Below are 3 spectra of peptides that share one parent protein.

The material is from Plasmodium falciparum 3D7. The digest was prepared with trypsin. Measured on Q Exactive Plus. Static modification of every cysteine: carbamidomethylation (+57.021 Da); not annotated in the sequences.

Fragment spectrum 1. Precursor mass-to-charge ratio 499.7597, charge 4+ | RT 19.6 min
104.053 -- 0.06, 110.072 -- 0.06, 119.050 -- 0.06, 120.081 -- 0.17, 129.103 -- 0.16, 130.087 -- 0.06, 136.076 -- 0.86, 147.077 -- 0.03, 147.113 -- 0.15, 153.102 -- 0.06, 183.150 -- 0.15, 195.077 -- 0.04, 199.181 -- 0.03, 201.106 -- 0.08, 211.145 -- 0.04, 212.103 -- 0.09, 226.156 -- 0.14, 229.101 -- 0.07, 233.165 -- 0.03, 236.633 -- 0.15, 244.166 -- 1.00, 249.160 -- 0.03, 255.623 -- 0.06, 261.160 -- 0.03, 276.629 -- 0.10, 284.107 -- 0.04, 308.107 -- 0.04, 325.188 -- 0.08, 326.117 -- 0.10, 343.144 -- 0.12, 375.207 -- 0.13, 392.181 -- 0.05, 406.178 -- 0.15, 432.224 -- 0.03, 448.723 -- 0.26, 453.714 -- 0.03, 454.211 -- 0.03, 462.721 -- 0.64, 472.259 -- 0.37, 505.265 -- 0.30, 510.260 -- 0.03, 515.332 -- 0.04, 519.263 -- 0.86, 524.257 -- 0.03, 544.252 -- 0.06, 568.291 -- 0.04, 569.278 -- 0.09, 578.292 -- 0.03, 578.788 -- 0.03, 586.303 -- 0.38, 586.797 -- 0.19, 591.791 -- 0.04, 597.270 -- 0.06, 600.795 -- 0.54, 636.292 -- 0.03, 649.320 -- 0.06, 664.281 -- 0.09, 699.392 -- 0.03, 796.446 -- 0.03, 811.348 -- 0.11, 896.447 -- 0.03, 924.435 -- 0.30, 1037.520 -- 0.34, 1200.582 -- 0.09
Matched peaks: 147.11 y1+, 244.17 y2+, 375.21 y3+, 472.26 y4+, 236.63 y4++, 586.30 y5+, 699.39 y6+, 796.45 y7+, 664.28 b6+, 811.35 b7+, 406.18 b7++, 924.44 b8+, 462.72 b8++, 1037.52 b9+, 519.26 b9++, 1200.58 b10+, 600.80 b10++, 649.32 b11++, 129.10 y1-H2O+, 130.09 y1-NH3+, 226.16 y2-H2O+, 569.28 y5-NH3+, 453.71 b8-H2O++, 454.21 b8-NH3++, 510.26 b9-H2O++, 591.79 b10-H2O++, 147.08 a2+, 183.15 int PI-CO, 201.11 int PM-CO, 211.15 int PI, 212.10 int NP, 229.10 int PM, 233.17 int FL-CO, 261.16 int FL, 325.19 int PIN, 343.14 int NPM, 104.05 imm M, 110.07 imm H, 120.08 imm F, 136.08 imm Y
Peptide call: SSNTHHFLIYPINPMPK - 99%

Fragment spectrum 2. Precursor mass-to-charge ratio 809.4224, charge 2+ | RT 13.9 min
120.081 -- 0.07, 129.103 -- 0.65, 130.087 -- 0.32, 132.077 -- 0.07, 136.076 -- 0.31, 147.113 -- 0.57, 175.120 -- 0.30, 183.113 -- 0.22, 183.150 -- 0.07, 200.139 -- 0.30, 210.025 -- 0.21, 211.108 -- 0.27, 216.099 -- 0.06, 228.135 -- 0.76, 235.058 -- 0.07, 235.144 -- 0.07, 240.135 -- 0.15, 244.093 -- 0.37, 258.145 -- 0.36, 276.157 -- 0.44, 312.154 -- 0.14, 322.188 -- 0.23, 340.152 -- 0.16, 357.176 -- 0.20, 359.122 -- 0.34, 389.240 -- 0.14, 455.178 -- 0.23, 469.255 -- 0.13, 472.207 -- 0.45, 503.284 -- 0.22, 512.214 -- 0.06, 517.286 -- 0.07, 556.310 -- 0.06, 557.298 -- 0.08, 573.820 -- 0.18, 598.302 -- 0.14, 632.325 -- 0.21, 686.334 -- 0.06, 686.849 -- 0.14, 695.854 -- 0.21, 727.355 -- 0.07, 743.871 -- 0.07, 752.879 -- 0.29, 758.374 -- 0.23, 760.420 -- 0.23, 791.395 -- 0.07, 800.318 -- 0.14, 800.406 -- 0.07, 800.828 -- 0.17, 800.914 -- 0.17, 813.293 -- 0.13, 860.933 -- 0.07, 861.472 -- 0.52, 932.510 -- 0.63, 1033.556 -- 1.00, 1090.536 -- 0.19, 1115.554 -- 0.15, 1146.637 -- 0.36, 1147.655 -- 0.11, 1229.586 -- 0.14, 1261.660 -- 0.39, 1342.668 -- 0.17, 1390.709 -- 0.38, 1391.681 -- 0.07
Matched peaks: 147.11 y1+, 276.16 y2+, 389.24 y3+, 503.28 y4+, 632.33 y5+, 760.42 y6+, 861.47 y7+, 932.51 y8+, 1033.56 y9+, 517.29 y9++, 1146.64 y10+, 573.82 y10++, 1261.66 y11+, 1390.71 y12+, 695.85 y12++, 752.88 y13++, 228.14 b2+, 357.18 b3+, 472.21 b4+, 686.33 b6+, 1115.55 b10+, 1229.59 b11+, 1342.67 b12+, 129.10 y1-H2O+, 130.09 y1-NH3+, 258.15 y2-H2O+, 686.85 y12-H2O++, 743.87 y13-H2O++, 211.11 b2-NH3+, 340.15 b3-NH3+, 455.18 b4-NH3+, 727.36 b13-H2O++, 200.14 a2+, 800.41 precursor-H2O++, 800.91 precursor-NH3++, 216.10 int NE-CO, 244.09 int NE, 359.12 int NED
Peptide call: LNEDLTATKENIEK - 99%

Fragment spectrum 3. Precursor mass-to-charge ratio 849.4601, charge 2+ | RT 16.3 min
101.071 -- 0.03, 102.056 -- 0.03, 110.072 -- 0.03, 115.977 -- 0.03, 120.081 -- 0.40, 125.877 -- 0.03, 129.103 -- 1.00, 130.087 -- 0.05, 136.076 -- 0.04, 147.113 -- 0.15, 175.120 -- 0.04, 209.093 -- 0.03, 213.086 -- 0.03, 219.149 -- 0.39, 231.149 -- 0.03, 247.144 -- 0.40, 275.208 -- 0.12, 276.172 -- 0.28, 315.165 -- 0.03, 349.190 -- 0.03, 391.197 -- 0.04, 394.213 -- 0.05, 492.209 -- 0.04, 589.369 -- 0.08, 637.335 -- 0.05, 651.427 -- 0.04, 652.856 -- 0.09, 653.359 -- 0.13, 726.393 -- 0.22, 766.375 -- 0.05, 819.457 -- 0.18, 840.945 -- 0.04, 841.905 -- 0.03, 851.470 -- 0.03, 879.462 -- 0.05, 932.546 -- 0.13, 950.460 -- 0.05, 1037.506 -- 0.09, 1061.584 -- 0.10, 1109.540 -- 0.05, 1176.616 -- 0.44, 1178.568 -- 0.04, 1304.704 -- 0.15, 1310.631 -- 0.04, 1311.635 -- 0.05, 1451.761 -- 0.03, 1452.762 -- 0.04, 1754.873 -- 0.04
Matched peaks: 147.11 y1+, 275.21 y2+, 589.37 y5+, 819.46 y7+, 932.55 y8+, 1061.58 y9+, 1176.62 y10+, 1304.70 y11+, 652.86 y11++, 1451.76 y12+, 726.39 y12++, 247.14 b2+, 394.21 b3+, 637.34 b5+, 766.38 b6+, 879.46 b7+, 1109.54 b9+, 1310.63 b11+, 129.10 y1-H2O+, 130.09 y1-NH3+, 1178.57 b10-H2O+, 219.15 a2+, 851.47 a7+, 840.95 precursor-NH3++, 276.17 int FK, 315.17 int SNI, 391.20 int FKD, 102.06 imm E, 120.08 imm F, 653.36 y11++ isotope, 1311.64 b11+ isotope, 1452.76 y12+ isotope
Peptide call: FVFKDEITESNIKK - 99%

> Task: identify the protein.
Thioredoxin-like mero protein (PF3D7_1104400, Q8IIV8).

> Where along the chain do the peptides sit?
SSNTHHFLIYPINPMPK (113-129), FVFKDEITESNIKK (130-143), LNEDLTATKENIEK (373-386).

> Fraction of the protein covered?
The peptides include 45 of the 424 residues of the protein (11%).